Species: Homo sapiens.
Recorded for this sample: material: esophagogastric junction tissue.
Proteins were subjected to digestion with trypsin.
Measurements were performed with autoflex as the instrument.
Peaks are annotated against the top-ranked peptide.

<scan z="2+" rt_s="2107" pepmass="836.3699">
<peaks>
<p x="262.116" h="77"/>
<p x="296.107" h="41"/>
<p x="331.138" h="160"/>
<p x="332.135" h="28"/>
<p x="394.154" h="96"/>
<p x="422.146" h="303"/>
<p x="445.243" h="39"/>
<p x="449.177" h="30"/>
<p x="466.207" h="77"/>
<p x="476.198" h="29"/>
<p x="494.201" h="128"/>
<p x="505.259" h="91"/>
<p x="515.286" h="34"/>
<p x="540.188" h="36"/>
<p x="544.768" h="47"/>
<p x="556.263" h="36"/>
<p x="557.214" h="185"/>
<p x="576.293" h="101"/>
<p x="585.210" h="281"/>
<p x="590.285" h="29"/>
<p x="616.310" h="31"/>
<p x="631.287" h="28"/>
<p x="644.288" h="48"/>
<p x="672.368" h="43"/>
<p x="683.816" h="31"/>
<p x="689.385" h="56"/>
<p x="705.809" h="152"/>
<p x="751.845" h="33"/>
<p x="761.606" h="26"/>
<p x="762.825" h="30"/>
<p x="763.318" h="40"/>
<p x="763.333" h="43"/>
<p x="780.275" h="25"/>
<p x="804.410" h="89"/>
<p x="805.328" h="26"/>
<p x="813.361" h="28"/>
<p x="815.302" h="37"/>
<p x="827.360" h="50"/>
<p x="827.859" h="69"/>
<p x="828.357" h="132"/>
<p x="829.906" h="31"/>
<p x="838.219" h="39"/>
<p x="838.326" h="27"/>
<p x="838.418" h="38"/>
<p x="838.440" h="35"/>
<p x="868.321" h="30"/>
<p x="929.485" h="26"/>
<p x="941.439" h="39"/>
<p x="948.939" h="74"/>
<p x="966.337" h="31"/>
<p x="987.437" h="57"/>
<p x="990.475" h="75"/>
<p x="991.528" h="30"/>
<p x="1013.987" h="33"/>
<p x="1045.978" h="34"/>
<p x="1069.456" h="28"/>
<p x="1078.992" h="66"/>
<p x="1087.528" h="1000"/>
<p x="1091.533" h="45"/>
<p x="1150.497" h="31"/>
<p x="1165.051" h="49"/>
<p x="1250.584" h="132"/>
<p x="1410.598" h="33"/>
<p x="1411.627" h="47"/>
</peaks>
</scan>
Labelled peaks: b2 262.116 | a3 394.154 | b3 422.146 | y4 505.259 | a4 557.214 | y5 576.293 | b4 585.210 | y6-NH3 672.368 | y6 689.385 | y12++ 705.809 | y13++ 762.825 | y13++ iso1 763.333 | b6-NH3 780.275 | y7 804.410 | p-H2O++ 827.360 | p-NH3++ 827.859 | p-NH3++ iso1 828.357 | b7 868.321 | b8-NH3 966.337 | y9 990.475 | y10 1087.528 | y11 1250.584 | y12 1410.598
Sequence: FNC[Carbamidomethyl]YPDADLATEQK
P(correct): 99%
Modified residues: carbamidomethylation on C3 | Formula: C72H106N18O26S | Theoretical neutral mass: 1670.7246 Da | Bonds covered: 9 of 13 | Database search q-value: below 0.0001 | Protein: Sucrase-isomaltase, intestinal (SI, P14410) | Taxon: Homo sapiens | Residues the ladder does not order: D6-A7, T11-K14